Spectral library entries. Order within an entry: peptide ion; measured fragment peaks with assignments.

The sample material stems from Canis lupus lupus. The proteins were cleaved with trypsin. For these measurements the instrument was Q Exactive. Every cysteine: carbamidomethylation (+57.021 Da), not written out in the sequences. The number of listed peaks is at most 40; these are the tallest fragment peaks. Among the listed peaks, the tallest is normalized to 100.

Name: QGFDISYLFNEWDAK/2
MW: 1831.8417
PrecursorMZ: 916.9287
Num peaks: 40
129.102 35 y1-H2O
136.076 46 Y immonium
147.112 25 y1
168.076 13 b2-H2O
186.087 32 b2
201.123 23 y2-NH3
211.179 16
218.149 41 y2
263.101 14 int. FD
288.135 19
316.128 34 b3-NH3
320.123 18 int. GFD
333.151 19 b3
385.151 20
430.171 49 b4-H2O
431.154 93 b4-NH3
448.180 43 b4
498.229 15
516.248 28
519.252 39 y4
543.253 14 b5-H2O
544.240 22 b5-NH3
613.264 26
631.272 18 b6-NH3
639.840 29
642.102 28
648.299 23 b6
741.693 19
762.342 41 y6
907.917 23 precursor-H2O++
908.427 33
909.410 72 y7
997.541 19
1022.493 54 y8
1103.547 14
1181.625 16
1185.553 56 b10
1272.588 100 y10
1385.664 20 y11
1500.710 20 y12
Reliability: 0.99

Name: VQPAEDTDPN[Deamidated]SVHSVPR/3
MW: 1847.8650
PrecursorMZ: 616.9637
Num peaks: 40
129.102 8
141.102 22 int. PA-CO
169.097 30 int. PA
175.119 8 y1
194.081 10
201.087 6 int. AE
211.107 23 b2-NH3
228.134 39 b2
245.076 6 int. ED
272.171 25 y2
298.139 19 int. PAE
298.169 10 y5++
391.220 8 y7++
413.167 21 int. PAED
458.273 22 y4
488.252 9 y9-H2O++
496.203 6
497.259 100 y9++
541.253 28 y15+++
595.330 22 y5
605.293 5 y11++
611.231 8
629.240 57 int. PAEDTD
641.481 6
662.809 8 y12++
694.399 6 y6
718.326 7 y13-H2O++
727.334 12 y13++
762.851 11 y14++
781.431 27 y7
811.378 25 y15++
841.321 5
896.460 16 y8
975.494 7 y9-H2O
992.531 10
993.510 98 y9
1108.540 8 y10
1209.581 7 y11
1324.619 6 y12
1453.656 5 y13
Reliability: 0.99